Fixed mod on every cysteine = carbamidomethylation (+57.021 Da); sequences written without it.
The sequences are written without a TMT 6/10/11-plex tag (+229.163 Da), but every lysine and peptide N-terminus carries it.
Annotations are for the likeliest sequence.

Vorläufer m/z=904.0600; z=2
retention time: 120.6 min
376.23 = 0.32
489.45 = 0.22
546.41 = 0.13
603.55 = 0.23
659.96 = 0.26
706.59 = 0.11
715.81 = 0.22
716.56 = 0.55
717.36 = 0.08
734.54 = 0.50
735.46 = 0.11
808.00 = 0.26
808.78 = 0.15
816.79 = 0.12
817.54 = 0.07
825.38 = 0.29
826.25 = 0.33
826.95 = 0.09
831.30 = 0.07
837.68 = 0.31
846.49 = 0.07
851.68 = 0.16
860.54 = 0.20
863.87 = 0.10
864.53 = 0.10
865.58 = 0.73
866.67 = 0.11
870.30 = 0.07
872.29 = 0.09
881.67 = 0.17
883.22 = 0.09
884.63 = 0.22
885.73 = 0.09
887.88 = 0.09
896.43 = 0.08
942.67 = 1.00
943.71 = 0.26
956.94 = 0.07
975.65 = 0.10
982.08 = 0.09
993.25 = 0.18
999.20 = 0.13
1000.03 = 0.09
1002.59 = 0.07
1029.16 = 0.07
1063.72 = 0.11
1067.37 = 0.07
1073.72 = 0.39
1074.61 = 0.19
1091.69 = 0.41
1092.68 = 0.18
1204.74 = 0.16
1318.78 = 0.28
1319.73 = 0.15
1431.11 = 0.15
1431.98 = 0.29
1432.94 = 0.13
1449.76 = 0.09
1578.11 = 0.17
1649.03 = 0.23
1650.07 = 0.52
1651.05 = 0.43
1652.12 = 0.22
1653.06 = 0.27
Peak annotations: 376.23 [y1 +K]; 489.45 [y2 +I]; 603.55 [y3 +N]; 716.56 [y4 +I]; 942.67 [y6 +PE]; 1073.72 [y7 +M]; 734.54 [b2 +FK]; 865.58 [b3 +M]; 1091.69 [b5 +PE]; 546.41 [b5^2]; 1204.74 [b6 +I]; 1318.78 [b7 +N]; 659.96 [b7^2]; 1431.98 [b8 +I]; 706.59 [a2]; 837.68 [a3]; 1063.72 [a5]; 735.46 [b2 iso1]; 866.67 [b3 iso1]; 943.71 [y6 iso1]; 1074.61 [y7 iso1]; 1092.68 [b5 iso1]; 1319.73 [b7 iso1]; 1432.94 [b8 iso1]
Possible sequences: {"FKMPEINIK": "secure, 99%"}
Theoretical neutral mass: 1806.1046 Da
Mass error: +0.5 ppm
Matched intensity: 54%
Bonds covered: 6 of 8
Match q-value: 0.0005

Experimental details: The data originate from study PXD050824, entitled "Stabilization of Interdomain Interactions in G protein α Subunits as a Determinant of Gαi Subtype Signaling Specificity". Sampled organism(s): Homo sapiens. On-bead tryptic digestion of proximity-labeled proteins, TMT 11-plex labeling, high-pH reversed-phase fractionation into eight fractions; nanoLC C18 50 cm, Orbitrap Fusion with multinotch SPS-MS3 quantitation. Peptides were generated by digestion with trypsin. Note that the data were acquired on Orbitrap Fusion with CID fragmentation. MS2 resolution: low (0.5 m/z tolerance).